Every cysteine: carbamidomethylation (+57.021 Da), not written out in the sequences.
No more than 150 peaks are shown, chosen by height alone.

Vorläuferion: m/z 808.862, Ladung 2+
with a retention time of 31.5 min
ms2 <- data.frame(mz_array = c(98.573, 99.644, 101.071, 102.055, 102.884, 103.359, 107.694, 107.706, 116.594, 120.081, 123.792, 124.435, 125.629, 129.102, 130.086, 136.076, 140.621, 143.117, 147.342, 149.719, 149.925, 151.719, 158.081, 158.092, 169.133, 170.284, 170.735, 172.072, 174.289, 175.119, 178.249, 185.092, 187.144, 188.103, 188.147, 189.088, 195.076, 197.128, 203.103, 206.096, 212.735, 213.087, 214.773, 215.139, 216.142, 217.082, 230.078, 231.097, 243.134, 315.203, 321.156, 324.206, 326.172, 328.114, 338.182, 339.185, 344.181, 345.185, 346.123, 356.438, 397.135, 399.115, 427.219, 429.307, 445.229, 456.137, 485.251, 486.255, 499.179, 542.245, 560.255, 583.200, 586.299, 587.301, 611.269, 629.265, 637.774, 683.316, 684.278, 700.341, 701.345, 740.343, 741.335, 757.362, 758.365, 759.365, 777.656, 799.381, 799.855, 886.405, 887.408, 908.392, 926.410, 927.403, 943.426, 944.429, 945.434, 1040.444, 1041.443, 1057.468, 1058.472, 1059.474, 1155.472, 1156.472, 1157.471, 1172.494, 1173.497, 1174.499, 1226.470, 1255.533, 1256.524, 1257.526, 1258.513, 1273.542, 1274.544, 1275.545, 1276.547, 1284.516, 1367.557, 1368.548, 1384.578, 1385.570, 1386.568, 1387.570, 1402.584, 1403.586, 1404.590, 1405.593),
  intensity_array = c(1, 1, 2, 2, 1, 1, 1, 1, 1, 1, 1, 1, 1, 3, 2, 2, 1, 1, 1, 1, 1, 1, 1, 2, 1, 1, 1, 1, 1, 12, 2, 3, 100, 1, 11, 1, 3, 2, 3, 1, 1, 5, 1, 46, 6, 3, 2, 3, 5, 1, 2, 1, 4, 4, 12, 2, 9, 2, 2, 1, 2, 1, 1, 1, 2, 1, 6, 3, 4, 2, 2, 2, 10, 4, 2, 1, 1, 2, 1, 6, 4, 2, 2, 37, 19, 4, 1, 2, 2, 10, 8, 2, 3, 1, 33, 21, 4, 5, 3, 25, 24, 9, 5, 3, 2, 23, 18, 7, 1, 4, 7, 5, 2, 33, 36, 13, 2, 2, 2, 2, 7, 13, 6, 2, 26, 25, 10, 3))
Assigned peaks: y(1) +R = 175.119 | y(2) +Y = 338.182 | y(3) +F = 485.251 | y(4) +T = 586.299 | y(5) +N = 700.341 | y(6) +G = 757.362 | y(7) +E = 886.405 | y(8) +G = 943.426 | y(9) +N = 1057.468 | y(10) +D = 1172.494 | y(11) +T = 1273.542 | y(12) +E = 1402.584 | b(2) +TL = 215.139 | b(3) +E = 344.181 | b(4) +T = 445.229 | b(5) +D = 560.255 | y(1)-17 = 158.092 | y(2)-17 = 321.156 | y(5)-17 = 683.316 | y(9)-17 = 1040.444 | y(10)-17 = 1155.472 | y(11)-18 = 1255.533 | y(11)-17 = 1256.524 | y(12)-18 = 1384.578 | y(12)-17 = 1385.570 | b(2)-18 = 197.128 | b(3)-18 = 326.172 | b(4)-18 = 427.219 | b(5)-18 = 542.245 | a(2) = 187.144 | precursor-18^2 = 799.855 | int(NG) = 172.072 | int(TD-28) = 189.088 | int(ET-28) = 203.103 | int(ET-18) = 213.087 | int(TD) = 217.082 | int(DN) = 230.078 | int(ET) = 231.097 | int(LE) = 243.134 | int(ETD-18) = 328.114 | int(ETD) = 346.123 | immonium E = 102.055 | immonium F = 120.081 | immonium Y = 136.076 | a(2) 13C = 188.147 | b(2) 13C = 216.142 | y(2) 13C = 339.185 | b(3) 13C = 345.185 | y(3) 13C = 486.255 | y(4) 13C = 587.301 | y(5) 13C = 701.345 | y(6) 13C = 758.365 | y(6) 13C2 = 759.365 | y(7) 13C = 887.408 | y(8) 13C = 944.429 | y(8) 13C2 = 945.434 | y(9)-17 13C = 1041.443 | y(9) 13C = 1058.472 | y(9) 13C2 = 1059.474 | y(10)-17 13C = 1156.472 | y(10)-17 13C2 = 1157.471 | y(10) 13C = 1173.497 | y(10) 13C2 = 1174.499 | y(11)-17 13C = 1257.526 | y(11) 13C = 1274.544 | y(11) 13C2 = 1275.545 | y(11) 13C3 = 1276.547 | y(12)-17 13C = 1386.568 | y(12)-17 13C2 = 1387.570 | y(12) 13C = 1403.586 | y(12) 13C2 = 1404.590 | y(12) 13C3 = 1405.593
Putative peptide: TLETDNGEGNTFYR 0.99
Modified residues: none; Theoretical neutral mass: 1615.7114 Da; Bond coverage: 12 of 13; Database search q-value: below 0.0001; Neutral mass: 1615.709 Da

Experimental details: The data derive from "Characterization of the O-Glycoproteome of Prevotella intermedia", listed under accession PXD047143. The material is from Prevotella intermedia ATCC 25611 = DSM 20706. Experimental condition: strain: ATCC 25611. Cleaved with trypsin. The mass spectrometer used for acquisition was Orbitrap Fusion Lumos.